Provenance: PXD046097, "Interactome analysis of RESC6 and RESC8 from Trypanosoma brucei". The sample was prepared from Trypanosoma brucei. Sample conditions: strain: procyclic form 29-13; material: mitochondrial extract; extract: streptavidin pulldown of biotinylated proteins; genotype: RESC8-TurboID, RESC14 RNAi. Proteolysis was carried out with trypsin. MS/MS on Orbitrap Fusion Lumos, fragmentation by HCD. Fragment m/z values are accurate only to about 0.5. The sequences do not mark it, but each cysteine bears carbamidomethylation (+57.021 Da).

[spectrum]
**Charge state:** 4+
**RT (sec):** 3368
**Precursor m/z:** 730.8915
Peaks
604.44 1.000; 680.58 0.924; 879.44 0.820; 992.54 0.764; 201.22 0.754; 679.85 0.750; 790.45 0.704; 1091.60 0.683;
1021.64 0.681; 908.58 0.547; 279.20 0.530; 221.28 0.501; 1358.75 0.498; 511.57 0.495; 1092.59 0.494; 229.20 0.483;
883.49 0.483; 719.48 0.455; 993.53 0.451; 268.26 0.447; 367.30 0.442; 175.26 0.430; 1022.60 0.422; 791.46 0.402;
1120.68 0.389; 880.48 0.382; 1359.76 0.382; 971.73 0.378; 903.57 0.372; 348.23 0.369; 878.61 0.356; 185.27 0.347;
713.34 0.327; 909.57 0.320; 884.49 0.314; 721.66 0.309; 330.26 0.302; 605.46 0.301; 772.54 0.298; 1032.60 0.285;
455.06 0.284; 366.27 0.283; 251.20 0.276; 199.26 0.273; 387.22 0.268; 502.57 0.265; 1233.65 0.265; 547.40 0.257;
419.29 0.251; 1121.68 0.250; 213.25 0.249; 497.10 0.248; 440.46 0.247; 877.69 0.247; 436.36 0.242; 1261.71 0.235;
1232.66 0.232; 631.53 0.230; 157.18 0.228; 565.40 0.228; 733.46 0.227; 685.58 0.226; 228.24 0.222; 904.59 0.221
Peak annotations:
604.44  y5+
879.44  y7+
992.54  y8+
1091.60  y9+
1021.64  b10+ or b20++
908.58  b9+
1358.75  y12+
511.57  b10++
1092.59  y9+ isotope
719.48  y6+
993.53  y8+ isotope
175.26  y1+
1120.68  b11+
880.48  y7+ isotope
1359.76  y12+ isotope
909.57  b9+ isotope
605.46  y5+ isotope
455.06  b9++
1233.65  b12+
547.40  y4+
497.10  y8++
440.46  y7++
1261.71  y11+
631.53  y11++
157.18  b2+
565.40  b6+
228.24  b3+
Assignment: GVATVHNTQLVLLDTPGIVICN(+0.98)GEKDR (80%)
Neutral mass: 2919.537 Da